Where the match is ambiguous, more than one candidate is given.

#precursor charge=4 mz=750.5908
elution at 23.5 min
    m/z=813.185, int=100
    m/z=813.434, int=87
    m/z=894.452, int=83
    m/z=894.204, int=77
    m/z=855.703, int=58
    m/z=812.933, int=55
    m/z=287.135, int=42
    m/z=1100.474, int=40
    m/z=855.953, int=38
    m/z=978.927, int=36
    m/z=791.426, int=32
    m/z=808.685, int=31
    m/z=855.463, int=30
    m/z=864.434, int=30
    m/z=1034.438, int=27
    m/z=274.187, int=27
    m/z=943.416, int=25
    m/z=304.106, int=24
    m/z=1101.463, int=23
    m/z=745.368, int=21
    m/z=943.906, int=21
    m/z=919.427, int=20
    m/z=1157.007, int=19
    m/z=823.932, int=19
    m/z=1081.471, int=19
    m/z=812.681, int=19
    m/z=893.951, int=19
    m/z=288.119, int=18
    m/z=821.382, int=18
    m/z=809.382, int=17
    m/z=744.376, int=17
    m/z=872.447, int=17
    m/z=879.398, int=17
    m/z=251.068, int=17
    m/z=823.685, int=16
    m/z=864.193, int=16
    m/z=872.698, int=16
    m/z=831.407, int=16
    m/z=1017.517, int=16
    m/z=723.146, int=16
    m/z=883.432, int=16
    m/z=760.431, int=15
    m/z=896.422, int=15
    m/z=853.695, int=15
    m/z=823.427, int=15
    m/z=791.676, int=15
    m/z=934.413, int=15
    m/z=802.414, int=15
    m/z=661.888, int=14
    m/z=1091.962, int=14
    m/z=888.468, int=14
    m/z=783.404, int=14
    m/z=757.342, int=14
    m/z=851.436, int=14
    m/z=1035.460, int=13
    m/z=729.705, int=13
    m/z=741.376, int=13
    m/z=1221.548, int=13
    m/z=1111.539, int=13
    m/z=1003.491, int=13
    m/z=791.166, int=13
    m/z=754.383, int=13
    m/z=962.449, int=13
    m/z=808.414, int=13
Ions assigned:
m/z 760.431: y6
m/z 1017.517: y8 +EQ
m/z 757.342: y12++
m/z 821.382: y13++ +Q
m/z 943.416: y15++ +ED
m/z 978.927: y16++ +A
m/z 1100.474: y18++ +DQ
m/z 1157.007: y19++ +L
m/z 1221.548: y20++ +E
m/z 287.135: b3 +TGQ
m/z 934.413: b17++
m/z 1034.438: y17-NH3++
m/z 1091.962: y18-NH3++
Match: TGQLSAELDQAEDQHDEDEQTNEKLR 90%
Modifications: none; Theoretical neutral mass: 2998.3388 Da; Precursor mass error: -1.6 ppm; Matched intensity: 19%; Bonds covered: 11 of 25; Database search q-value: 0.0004

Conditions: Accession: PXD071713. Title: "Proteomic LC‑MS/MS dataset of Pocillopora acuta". Sampled organism(s): Pocillopora acuta. Conditions of this sample: material: whole larvae (pool of 10); time: planula larva. For digestion, trypsin was used. Precursors were fragmented using HCD; instrument: Q Exactive HF.